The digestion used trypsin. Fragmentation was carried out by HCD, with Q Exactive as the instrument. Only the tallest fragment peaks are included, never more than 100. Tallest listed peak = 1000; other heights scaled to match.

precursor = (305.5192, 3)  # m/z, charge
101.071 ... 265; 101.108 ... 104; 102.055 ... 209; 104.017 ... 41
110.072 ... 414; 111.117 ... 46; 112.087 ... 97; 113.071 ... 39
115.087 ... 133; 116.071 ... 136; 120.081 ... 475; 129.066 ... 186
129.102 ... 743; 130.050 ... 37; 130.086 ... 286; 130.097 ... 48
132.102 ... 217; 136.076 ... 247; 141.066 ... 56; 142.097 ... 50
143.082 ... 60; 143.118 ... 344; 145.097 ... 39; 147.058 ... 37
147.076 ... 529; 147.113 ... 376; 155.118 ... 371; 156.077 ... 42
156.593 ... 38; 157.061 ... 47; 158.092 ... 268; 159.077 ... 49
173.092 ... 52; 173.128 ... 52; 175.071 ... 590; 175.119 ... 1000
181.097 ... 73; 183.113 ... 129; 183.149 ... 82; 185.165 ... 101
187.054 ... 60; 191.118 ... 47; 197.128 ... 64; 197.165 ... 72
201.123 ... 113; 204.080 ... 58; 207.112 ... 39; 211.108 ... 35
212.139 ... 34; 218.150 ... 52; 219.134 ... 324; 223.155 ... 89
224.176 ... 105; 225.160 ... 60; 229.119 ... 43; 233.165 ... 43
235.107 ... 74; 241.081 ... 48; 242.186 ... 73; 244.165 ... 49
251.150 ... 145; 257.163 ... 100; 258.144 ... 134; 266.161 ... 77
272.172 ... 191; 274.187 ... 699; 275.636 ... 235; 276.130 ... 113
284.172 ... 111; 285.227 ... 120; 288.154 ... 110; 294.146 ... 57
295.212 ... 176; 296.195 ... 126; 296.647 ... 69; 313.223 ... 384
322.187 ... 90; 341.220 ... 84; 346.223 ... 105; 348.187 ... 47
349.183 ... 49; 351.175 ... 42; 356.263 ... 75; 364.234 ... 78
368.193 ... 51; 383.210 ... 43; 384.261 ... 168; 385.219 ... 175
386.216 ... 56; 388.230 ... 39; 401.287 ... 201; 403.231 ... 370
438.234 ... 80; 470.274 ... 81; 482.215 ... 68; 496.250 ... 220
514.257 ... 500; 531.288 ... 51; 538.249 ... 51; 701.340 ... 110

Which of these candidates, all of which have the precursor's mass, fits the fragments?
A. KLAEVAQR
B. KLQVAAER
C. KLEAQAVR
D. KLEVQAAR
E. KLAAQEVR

E - KLAAQEVR. Matched fragment ions of the b and y series: 3 for A, 2 for B, 3 for C, 2 for D and 7 for E.

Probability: 0.99
Peaks accounted for: y1 175.12; y2 274.19; y3 403.23; y4 531.29; b2 242.19; b3 313.22; b4 384.26; y1-NH3 158.09; y2-NH3 257.16; y3-H2O 385.22; y4-NH3 514.26; b2-H2O 224.18; b2-NH3 225.16; b3-H2O 295.21; b3-NH3 296.20; a1 101.11; a3 285.23; a4 356.26; immonium Q 101.07; immonium E 102.06; immonium R-NH3 112.09